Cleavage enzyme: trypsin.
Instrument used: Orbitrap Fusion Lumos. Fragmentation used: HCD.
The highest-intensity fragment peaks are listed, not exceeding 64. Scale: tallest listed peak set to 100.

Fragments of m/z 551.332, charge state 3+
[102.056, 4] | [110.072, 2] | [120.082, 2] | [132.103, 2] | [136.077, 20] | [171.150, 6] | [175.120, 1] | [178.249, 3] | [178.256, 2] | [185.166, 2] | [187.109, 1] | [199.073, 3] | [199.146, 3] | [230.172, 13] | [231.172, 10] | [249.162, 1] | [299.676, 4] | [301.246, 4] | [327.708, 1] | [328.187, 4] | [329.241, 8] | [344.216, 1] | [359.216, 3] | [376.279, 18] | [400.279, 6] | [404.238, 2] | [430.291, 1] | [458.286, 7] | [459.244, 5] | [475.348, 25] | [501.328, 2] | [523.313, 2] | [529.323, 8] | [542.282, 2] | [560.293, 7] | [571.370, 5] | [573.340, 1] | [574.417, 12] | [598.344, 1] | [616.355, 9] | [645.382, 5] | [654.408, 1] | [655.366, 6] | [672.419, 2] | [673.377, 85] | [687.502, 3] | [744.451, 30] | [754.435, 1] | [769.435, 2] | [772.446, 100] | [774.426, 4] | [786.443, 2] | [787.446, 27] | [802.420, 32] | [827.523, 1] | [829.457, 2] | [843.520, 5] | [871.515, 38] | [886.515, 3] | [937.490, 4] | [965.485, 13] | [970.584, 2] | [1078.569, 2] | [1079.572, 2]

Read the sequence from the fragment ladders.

The precursor has m/z 551.332 and charge 3+, which gives a neutral mass of 1650.974 Da.

Beginning at water plus a proton (19.018), read the y ions from the C-terminus:
y1 376.279: +357.261 = K(+229.16)
y2 475.348: +99.069 = V
y3 574.417: +99.069 = V
y4 687.502: +113.085 = L/I
Remainder from the last y ion to MH+: 964.48 = a stretch of undetermined residues

Take a proton (1.007) as the start and read the b series from the N-terminus:
b1 344.216: +343.209 = N with the terminal +229.16
b2 459.244: +115.028 = D
b3 560.293: +101.049 = T
b4 673.377: +113.084 = L/I
b5 802.420: +129.043 = E
b6 965.485: +163.065 = Y
b7 1078.569: +113.084 = L/I
From the last b ion up to MH+ less water: 555.40 = a stretch of undetermined residues

The peptide in the match is [+229.1629]-NDTLEYLVVK[+229.1629], at 1650.960 Da by calculation. The steps do not tell L from I, so the letters chosen there are not shown by the ladders.

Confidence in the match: very strong, 99%
Marked peaks: 376.28 -> y1; 475.35 -> y2; 574.42 -> y3; 687.50 -> y4; 344.22 -> b1; 459.24 -> b2; 560.29 -> b3; 673.38 -> b4; 802.42 -> b5; 965.49 -> b6; 1078.57 -> b7; 542.28 -> b3-H2O; 655.37 -> b4-H2O; 645.38 -> a4; 774.43 -> a5; 937.49 -> a6; 102.06 -> Imm-E; 136.08 -> Imm-Y; 230.17 -> whole tag; 1079.57 -> b7 M+1